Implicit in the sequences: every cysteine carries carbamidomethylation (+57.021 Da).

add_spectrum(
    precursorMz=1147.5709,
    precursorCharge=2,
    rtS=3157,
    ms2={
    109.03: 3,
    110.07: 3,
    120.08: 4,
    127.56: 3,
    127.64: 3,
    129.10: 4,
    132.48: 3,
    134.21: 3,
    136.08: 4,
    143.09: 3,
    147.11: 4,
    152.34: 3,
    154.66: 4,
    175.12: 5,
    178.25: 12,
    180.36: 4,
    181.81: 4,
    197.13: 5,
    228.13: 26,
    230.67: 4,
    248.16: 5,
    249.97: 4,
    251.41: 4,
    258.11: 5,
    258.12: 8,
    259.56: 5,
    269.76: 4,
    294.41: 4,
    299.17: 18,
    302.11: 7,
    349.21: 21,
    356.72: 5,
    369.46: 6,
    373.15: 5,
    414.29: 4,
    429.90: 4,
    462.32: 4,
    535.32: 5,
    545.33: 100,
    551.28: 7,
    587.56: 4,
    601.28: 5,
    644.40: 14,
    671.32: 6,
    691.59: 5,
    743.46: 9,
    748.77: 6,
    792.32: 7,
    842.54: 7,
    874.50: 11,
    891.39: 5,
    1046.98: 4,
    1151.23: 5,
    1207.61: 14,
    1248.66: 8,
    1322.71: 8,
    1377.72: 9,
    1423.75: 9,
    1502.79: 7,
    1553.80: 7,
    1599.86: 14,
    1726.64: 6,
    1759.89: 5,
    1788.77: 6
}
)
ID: VQAWDAAETYADMVVVPVTTK - 99%
Mods: none; Elemental formula: C103H160N24O33S; Precursor mass error: -1.2 ppm; Bonds covered: 12 of 20; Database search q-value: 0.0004; Order not shown by the fragments: V1-Q2, W4-A6, A7-E8, Y10-M13, P17-V18
Identified fragments:
ion	m/z
y1	147.11
y2	248.16
y3	349.21
y5	545.33
y6	644.40
y7	743.46
y8	842.54
y12	1322.71
y13	1423.75
b2	228.13
b3	299.17
b6	671.32
y1-H2O	129.10
internal-VP	197.13
internal-DAA	258.11
internal-AW	258.12
internal-WD	302.11
internal-AWD	373.15
Y immonium	136.08

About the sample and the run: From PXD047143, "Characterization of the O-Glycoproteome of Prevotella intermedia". Sampled organism(s): Prevotella intermedia ATCC 25611 = DSM 20706. Digest: trypsin. Acquired on Orbitrap Fusion Lumos.